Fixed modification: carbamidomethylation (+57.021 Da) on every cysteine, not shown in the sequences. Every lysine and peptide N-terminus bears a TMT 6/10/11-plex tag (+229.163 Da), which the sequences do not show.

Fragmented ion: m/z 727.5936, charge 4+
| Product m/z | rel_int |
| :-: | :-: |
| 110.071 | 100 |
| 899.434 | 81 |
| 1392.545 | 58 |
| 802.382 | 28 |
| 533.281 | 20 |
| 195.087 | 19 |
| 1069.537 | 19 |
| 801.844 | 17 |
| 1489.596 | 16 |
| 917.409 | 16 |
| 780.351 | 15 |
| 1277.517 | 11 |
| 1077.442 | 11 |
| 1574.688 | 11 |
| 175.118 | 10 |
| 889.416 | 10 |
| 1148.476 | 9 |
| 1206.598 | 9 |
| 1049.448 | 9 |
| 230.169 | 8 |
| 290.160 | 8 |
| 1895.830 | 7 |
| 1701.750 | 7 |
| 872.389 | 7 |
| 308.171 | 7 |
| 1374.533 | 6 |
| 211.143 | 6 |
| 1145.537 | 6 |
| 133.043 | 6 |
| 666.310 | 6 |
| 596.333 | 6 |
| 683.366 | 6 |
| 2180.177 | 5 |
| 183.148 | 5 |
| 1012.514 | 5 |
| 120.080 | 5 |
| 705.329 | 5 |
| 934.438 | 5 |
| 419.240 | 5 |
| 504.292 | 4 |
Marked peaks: 175.118 is y1 | 419.240 is y3 | 533.281 is y4 | 705.329 is y6 | 802.382 is y7 | 899.434 is y8 | 1012.514 is y9 | 1069.537 is y10 | 1206.598 is y11 | 666.310 is b3 | 780.351 is b4 | 917.409 is b5 | 1077.442 is b6 | 1148.476 is b7 | 1277.517 is b8 | 1392.545 is b9 | 1489.596 is b10 | 801.844 is b11++ | 1701.750 is b12 | 1895.830 is b14 | 1374.533 is b9-H2O | 889.416 is a5 | 1049.448 is a6 | 183.148 is internal-PL-CO | 195.087 is internal-HG | 211.143 is internal-PL | 308.171 is internal-HGL | 504.292 is internal-PLVHG | 110.071 is immonium H | 120.080 is immonium F | 133.043 is immonium C(cam) | 230.169 is whole tag
Top hit: FCENHCAEDPLVHGLPPGDNPFR (prob. 99%)
Calculated mass: 2906.3431 Da
Bonds covered: 18 of 22
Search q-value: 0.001
Protein match: Guanine nucleotide-binding protein subunit gamma (NEMVEDRAFT_v1g212694, A7SI97)
Residues: 39-61
Taxon: Nematostella vectensis
Precursor neutral mass: 2906.345 Da

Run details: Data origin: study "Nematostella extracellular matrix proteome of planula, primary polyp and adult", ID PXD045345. The sample was prepared from Nematostella vectensis. Recorded for this sample: material: decellularized mesoglea (extracellular matrix). Peptides were produced with trypsin as the protease. MS instrument: Q Exactive.